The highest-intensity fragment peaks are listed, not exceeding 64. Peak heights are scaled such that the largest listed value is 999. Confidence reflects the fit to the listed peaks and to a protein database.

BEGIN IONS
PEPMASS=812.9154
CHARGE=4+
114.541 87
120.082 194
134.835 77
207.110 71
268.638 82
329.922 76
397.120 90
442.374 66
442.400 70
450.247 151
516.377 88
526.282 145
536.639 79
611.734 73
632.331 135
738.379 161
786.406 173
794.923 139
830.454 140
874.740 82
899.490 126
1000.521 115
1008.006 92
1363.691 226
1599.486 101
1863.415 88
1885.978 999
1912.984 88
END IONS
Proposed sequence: (+229.16)-IC(+71.04)DPGLTSFEPEALGNLVEGMDFHK(+229.16)
Posterior probability: 90%
Chemical formula: C139[13C]8H228N32[15N]2O44S2
Monoisotopic mass: 3247.6299 Da
Mass error: +0.8 ppm
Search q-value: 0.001
Source protein: Calcium/calmodulin-dependent protein kinase type II subunit gamma (Camk2g, Q923T9)
Residues: 423-447
Protein's organism: Mus musculus
Precursor neutral mass: 3247.632 Da
Order not shown by the fragments: I1-D3, P4-G5, S8-F9, P11-E12, G15-K25
Fragment matches:
- F immonium, 120.082
- b_3, 632.331
- y_11(2+), 738.379
- b_5, 786.406
- y_12(2+), 794.923
- y_13(2+), 830.454
- b_6, 899.490
- b_7, 1000.521
- y_16(2+), 1008.006
- b_10, 1363.691
- y_15, 1885.978

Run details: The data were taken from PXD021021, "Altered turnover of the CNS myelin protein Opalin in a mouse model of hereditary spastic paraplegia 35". The material is from Mus musculus. Experimental condition: material: brain myelin; mixed conditions: wild type and FA2H knockout at 6, 13 and 17 months. Peptides were produced with trypsin as the protease. MS used: LTQ Orbitrap Velos. Note that fragments of known charge are reported as if singly charged.